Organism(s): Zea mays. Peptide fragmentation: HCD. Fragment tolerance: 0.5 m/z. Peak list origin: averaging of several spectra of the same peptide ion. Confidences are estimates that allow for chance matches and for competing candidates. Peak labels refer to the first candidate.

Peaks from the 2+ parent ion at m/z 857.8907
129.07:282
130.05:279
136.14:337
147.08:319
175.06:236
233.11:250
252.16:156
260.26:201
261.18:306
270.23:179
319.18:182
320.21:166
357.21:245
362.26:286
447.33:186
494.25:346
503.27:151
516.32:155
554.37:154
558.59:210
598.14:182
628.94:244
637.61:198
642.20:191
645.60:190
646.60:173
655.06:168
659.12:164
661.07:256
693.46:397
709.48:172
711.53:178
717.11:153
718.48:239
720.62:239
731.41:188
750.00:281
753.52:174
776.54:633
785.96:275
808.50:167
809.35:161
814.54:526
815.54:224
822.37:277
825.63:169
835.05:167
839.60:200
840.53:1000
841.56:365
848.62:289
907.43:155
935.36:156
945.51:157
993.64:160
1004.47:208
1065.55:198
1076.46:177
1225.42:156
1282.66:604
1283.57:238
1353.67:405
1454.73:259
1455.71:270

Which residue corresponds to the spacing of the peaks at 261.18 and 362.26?
A gap of 101.08 fits threonine (T), residue mass 101.05.

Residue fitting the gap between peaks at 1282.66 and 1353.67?
Spacing 71.01 -> alanine (A), residue mass 71.04.

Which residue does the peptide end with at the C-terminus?
Lysine, symbol K.

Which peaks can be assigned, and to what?
147.08 y(1)
260.26 y(2)
494.25 y(4)
693.46 y(6)
808.50 y(7)
1065.55 y(9)
1282.66 y(11)
1353.67 y(12)
1454.73 y(13)
776.54 y(14)++
261.18 b(2)
362.26 b(3)
907.43 b(8)
1455.71 b(13)
129.07 y(1)-H2O
1004.47 b(9)-H2O
1076.46 b(10)-NH3
233.11 a(2)
1283.57 y(11) iso1

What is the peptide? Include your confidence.
YPTAGC[Carbamidomethyl]EQDAQSFLK [99%]

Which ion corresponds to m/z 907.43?
The ion b(8) accounts for m/z 907.43: the first 8 residues (YPTAGCEQ), charge 1+.

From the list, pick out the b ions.
b2, b3, b8 and b13.